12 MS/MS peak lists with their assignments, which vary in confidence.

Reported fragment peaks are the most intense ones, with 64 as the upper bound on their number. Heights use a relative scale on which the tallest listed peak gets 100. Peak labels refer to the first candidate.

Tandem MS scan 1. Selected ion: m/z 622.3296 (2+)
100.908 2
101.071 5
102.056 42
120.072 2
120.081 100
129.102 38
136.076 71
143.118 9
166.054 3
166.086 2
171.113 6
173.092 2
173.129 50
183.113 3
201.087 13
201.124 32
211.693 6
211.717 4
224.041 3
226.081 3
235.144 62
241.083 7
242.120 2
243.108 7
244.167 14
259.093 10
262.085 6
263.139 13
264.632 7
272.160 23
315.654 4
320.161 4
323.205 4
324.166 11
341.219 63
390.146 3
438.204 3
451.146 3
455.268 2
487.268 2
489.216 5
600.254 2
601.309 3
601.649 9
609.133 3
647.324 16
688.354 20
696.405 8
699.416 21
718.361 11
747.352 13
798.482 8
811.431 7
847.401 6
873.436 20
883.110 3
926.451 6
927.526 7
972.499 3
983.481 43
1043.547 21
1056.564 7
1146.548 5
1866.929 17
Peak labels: nothing assigned
Potential peptides: no reliable match

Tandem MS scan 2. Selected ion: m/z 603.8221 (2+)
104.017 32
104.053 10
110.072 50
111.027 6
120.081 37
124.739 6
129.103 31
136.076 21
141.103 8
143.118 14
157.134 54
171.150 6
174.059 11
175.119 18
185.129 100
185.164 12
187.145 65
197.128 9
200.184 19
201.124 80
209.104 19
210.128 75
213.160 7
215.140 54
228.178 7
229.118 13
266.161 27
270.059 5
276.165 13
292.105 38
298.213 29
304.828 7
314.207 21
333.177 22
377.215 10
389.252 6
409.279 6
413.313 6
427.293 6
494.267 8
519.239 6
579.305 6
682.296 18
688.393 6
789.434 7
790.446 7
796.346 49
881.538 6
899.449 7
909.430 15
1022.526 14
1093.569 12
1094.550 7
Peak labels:
ion	m/z
y3 +GEK	333.177
y5 +AD	519.239
y6 +Y	682.296
y7 +N	796.346
y8 +I	909.430
y9 +L	1022.526
y10 +A	1093.569
b2 +IA	185.129
b3 +L	298.213
b6 +INY	688.393
y1-H2O	129.103
a2	157.134
Y immonium	136.076
Potential peptides:
1) IALINYADGEK (confident)
Theoretical neutral mass: 1205.6292 Da | Protein's organism: Bacillus subtilis

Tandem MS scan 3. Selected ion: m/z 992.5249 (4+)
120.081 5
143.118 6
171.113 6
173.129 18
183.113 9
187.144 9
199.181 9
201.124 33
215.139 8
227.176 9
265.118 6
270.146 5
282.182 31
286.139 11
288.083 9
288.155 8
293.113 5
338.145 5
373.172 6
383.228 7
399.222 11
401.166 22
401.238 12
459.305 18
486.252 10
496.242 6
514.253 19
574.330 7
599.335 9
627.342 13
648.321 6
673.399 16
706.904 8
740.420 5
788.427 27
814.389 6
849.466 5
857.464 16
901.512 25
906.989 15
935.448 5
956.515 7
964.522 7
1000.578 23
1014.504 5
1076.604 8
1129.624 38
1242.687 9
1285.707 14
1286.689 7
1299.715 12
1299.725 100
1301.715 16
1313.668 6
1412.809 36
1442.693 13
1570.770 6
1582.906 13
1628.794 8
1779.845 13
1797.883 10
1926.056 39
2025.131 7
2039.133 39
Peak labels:
ion	m/z
y4	459.305
y5 +D	574.330
y6 +V	673.399
y7 +D	788.427
y8 +L	901.512
y9 +V	1000.578
y10 +E	1129.624
y11 +L	1242.687
y12 +G	1299.725
y13 +I	1412.809
y13++	706.904
y15 +GL	1582.906
y16++ +D	849.466
y17++ +D	906.989
y18 +L	1926.056
y19 +L	2039.133
y20++ +I	1076.604
b2 +IS	201.124
b4 +VT	401.238
b12	1313.668
b13 +E	1442.693
b14 +Q	1570.770
b15++ +G	814.389
b2-H2O	183.113
b3-H2O	282.182
b4-H2O	383.228
b17-H2O	1797.883
a2	173.129
internal GL-CO	143.118
internal GL	171.113
internal TI-CO	187.144
internal IL-CO	199.181
internal TI	215.139
internal IL	227.176
internal TY	265.118
internal SVT-H2O	270.146
internal DGL	286.139
internal DDG	288.083
internal SVT	288.155
internal YE	293.113
internal EGLV	399.222
internal LDDG	401.166
Potential peptides:
1) ISVTYEGLVHDVEQGSTILLDDGLIGLEVLDVDAAK(+14.02)R (possible)
2) ISVTYEGLVHDVEQGSTILLDDGLIGLEVLDVDAAKR(+14.02) (unlikely)
3) ISVTYEGLVHDVEQGSTILLDDGLIGLEVLDVD(+14.02)AAKR (unlikely)
Protein's organism: Bacillus subtilis

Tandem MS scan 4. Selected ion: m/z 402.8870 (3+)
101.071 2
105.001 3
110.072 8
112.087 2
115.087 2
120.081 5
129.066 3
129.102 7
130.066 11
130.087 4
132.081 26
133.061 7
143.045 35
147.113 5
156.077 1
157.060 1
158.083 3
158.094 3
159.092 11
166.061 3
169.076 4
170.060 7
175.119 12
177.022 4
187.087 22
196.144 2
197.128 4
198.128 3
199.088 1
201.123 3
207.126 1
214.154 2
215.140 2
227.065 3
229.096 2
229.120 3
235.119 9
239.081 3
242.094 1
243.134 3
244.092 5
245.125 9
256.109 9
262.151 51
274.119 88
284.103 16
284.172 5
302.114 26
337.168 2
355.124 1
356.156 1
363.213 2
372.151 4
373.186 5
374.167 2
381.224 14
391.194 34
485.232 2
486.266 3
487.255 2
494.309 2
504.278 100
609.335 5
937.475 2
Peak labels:
ion	m/z
y1 +K	147.113
y2 +H	284.172
y3 +P	381.224
y4 +L	494.309
y5 +D	609.335
b2 +DQ	244.092
b3 +Q	372.151
b4 +I	485.232
y1-H2O	129.102
y1-NH3	130.087
y3-H2O	363.213
b2-NH3	227.065
b3-NH3	355.124
Q immonium	101.071
H immonium	110.072
Potential peptides:
1) DQQILDLPHK (probable)
Theoretical neutral mass: 1205.6404 Da | Protein's organism: Bacillus subtilis

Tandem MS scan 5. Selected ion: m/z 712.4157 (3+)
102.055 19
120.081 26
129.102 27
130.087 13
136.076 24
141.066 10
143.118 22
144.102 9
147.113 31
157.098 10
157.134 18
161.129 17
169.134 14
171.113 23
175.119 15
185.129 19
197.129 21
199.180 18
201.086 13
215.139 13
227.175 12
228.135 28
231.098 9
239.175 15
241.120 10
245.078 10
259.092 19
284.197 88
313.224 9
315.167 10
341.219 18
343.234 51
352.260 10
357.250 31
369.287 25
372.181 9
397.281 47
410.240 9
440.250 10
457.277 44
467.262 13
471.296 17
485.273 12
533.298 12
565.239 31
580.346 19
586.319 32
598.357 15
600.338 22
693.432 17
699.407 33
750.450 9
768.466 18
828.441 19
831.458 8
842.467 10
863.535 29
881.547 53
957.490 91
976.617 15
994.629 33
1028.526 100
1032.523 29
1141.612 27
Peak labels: nothing assigned
Potential peptides: no peptide assigned

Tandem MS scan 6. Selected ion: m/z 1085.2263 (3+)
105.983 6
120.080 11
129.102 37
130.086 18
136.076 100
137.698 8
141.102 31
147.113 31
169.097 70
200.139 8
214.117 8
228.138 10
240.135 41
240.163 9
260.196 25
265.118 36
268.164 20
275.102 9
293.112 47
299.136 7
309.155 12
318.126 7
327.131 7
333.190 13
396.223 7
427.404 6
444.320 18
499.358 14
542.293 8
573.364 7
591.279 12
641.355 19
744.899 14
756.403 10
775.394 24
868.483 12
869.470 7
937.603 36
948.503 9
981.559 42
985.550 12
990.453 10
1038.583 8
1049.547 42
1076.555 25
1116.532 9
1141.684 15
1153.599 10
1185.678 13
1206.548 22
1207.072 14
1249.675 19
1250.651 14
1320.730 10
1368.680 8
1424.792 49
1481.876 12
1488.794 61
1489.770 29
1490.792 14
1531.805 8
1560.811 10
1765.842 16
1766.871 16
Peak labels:
ion	m/z
y1 +K	147.113
y2 +L	260.196
y4 +AI	444.320
y5 +E	573.364
y8 +EM(+15.99)V	948.503
y9 +T	1049.547
y11 +SL	1249.675
y12 +A	1320.730
y14 +PA	1488.794
y14++	744.899
b6	542.293
b7 +V	641.355
b9 +NL	868.483
b10 +L	981.559
b11 +G	1038.583
b12 +N(+0.98)	1153.599
b16	1531.805
b18 +YA	1765.842
y1-H2O	129.102
y1-NH3	130.086
y9-CH4SO	985.550
y14-CH4SO	1424.792
b2-NH3	169.097
internal VN	214.117
internal APA	240.135
internal YY-CO	299.136
internal YY	327.131
Y immonium	136.076
Potential peptides:
1) KGGGEIVNLLGN(+0.98)GSAYYAPAASLTEM(+15.99)VEAILK (probable)
Theoretical neutral mass: 3252.6588 Da | Protein's organism: Bacillus subtilis

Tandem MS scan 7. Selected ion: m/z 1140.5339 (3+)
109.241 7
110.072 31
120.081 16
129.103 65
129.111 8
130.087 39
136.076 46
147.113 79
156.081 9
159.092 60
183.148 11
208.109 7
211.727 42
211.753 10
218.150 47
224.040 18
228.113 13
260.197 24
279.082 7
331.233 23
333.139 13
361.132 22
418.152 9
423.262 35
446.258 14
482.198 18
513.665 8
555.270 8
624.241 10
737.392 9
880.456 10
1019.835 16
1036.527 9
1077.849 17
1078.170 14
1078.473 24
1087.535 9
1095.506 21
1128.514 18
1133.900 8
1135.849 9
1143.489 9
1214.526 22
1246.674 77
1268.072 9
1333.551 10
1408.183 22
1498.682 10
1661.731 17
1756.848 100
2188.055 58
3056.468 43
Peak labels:
ion	m/z
y1 +K	147.113
y2 +A	218.150
y3 +I	331.233
y4 +D	446.258
y6 +YQ	737.392
y9 +GEI	1036.527
y11 +PI	1246.674
y19	2188.055
y1-H2O	129.103
y1-NH3	130.087
b2-H2O	208.109
b5-H2O	624.241
b9-NH3	1143.489
b10-NH3	1214.526
b18-NH3++	1078.473
H immonium	110.072
F immonium	120.081
Y immonium	136.076
W immonium	159.092
Potential peptides:
1) QPDWDKDQFAPSVYDENHPIGEIYQDIAK picked at isotope +1 (probable)
Theoretical neutral mass: 3417.5790 Da | Protein's organism: Bacillus subtilis

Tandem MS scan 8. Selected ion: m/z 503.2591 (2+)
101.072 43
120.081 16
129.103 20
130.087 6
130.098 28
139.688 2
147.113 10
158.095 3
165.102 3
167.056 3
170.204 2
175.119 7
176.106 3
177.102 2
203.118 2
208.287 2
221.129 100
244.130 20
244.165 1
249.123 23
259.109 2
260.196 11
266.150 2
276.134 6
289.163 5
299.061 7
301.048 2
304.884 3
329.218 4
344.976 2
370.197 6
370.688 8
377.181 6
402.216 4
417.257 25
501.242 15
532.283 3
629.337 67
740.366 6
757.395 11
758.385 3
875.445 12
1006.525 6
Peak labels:
ion	m/z
y1 +K	147.113
y3 +NR	417.257
y4 +N(+0.98)	532.283
y5 +P	629.337
y6 +Q	757.395
b2 +TF	249.123
b3 +Q	377.181
y1-H2O	129.103
y1-NH3	130.087
y6-NH3	740.366
y6-NH3++	370.688
a2	221.129
internal FQ	276.134
Q immonium	101.072
F immonium	120.081
Potential peptides:
1) TFQPN(+0.98)NRK (confident)
Theoretical neutral mass: 1004.5039 Da | Protein's organism: Bacillus subtilis

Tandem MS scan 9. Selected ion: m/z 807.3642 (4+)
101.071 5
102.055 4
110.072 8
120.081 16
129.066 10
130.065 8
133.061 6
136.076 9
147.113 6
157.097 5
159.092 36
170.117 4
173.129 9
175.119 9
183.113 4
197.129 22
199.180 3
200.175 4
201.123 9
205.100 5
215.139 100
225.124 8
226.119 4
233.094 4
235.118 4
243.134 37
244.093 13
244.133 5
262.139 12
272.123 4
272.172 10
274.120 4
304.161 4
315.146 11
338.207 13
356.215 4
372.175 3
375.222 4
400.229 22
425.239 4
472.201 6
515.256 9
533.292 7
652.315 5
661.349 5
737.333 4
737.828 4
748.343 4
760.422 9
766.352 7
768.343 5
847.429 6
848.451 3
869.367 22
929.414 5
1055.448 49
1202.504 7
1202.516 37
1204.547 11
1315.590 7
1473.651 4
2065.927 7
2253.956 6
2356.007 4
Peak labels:
ion	m/z
y1 +R	175.119
y2 +P	272.172
y3 +Q	400.229
y4 +D	515.256
y5 +H	652.315
y6 +N	766.352
y7 +C	869.367
y8 +W	1055.448
y9 +F	1202.516
y10 +L	1315.590
y16++	929.414
y18 +HA	2065.927
b2 +EI	243.134
b3 +L	356.215
y6-H2O	748.343
b2-H2O	225.124
b3-H2O	338.207
b4-H2O	425.239
a1	102.055
a2	215.139
internal AG	129.066
internal LS-CO	173.129
internal LS-H2O	183.113
internal LS	201.123
internal QP	226.119
internal DQ	244.093
internal WQ	315.146
Q immonium	101.071
H immonium	110.072
F immonium	120.081
W immonium	159.092
Potential peptides:
1) EILSDWQTGMHAGGGWNALFWCNHDQPR (probable)
Protein's organism: Bacillus subtilis

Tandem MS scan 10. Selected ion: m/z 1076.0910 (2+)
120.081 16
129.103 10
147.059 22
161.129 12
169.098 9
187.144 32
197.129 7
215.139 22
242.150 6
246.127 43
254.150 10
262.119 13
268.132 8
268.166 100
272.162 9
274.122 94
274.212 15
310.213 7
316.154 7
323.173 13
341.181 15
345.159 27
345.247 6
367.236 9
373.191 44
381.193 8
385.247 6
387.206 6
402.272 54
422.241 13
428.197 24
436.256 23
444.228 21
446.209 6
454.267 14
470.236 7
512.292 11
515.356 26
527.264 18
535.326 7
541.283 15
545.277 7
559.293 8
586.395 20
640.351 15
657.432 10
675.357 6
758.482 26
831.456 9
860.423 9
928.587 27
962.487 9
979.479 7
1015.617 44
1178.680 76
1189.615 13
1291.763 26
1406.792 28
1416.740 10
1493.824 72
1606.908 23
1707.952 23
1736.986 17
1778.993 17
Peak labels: nothing assigned
Potential peptides: no confident match

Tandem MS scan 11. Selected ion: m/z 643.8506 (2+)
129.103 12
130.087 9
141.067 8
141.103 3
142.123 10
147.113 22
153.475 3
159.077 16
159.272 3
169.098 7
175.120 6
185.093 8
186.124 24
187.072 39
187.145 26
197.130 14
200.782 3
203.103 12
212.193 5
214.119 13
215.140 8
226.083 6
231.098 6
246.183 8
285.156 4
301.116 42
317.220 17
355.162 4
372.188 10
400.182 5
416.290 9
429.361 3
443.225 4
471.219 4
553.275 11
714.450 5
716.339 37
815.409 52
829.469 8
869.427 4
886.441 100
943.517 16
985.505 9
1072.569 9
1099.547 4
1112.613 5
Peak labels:
ion	m/z
y1 +K	147.113
y2 +V	246.183
y3 +A	317.220
y4 +V	416.290
y7 +GQL	714.450
y9 +NN(+0.98)	943.517
y10 +E	1072.569
b2 +IT	215.140
y1-H2O	129.103
y1-NH3	130.087
b2-H2O	197.130
a2	187.145
internal N(+0.98)GQ	301.116
Potential peptides:
1) ITENN(+0.98)GQLVAVK (confident)
Theoretical neutral mass: 1285.6878 Da | Protein's organism: Bacillus subtilis

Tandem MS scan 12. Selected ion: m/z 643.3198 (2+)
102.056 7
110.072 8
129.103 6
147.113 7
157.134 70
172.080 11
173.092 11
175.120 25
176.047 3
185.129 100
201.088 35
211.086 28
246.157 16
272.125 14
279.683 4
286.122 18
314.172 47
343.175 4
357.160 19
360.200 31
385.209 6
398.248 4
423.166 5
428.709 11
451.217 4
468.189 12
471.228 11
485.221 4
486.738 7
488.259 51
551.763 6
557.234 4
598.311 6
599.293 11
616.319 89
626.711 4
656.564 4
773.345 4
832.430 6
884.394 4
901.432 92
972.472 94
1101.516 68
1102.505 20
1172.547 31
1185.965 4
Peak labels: nothing assigned
Potential peptides: no peptide assigned

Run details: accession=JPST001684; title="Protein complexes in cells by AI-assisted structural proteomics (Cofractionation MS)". The origin of the sample is Bacillus subtilis subsp. subtilis str. 168. Proteolytic enzyme: trypsin. Which instrument? Q Exactive.